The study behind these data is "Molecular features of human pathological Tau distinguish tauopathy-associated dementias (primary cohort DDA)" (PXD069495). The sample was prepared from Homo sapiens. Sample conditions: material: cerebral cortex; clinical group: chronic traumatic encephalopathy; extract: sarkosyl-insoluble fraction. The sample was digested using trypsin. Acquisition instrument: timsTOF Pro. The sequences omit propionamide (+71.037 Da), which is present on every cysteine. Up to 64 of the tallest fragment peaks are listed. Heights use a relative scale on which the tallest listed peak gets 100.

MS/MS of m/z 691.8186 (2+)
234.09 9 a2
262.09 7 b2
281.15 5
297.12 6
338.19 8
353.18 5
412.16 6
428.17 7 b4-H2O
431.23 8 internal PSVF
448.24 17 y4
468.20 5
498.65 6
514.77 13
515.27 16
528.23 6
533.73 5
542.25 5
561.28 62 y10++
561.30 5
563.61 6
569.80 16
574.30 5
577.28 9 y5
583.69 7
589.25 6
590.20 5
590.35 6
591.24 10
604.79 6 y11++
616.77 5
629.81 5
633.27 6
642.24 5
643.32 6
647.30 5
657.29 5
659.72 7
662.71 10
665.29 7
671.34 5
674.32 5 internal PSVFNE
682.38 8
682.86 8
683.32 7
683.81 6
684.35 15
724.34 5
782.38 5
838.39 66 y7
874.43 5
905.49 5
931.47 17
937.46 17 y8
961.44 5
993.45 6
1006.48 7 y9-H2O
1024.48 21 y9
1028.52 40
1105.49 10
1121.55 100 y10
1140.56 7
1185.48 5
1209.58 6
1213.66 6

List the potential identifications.
CSPSVFNEAETK
Confidence: confident, 99%

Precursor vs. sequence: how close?
The theoretical value, m/z 691.8165, yields a relative error of +3.1 ppm.

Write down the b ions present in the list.
b2.

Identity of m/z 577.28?
m/z 577.28 = y5; the last 5 residues (EAETK), charge 1+.

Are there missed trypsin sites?
No site was missed.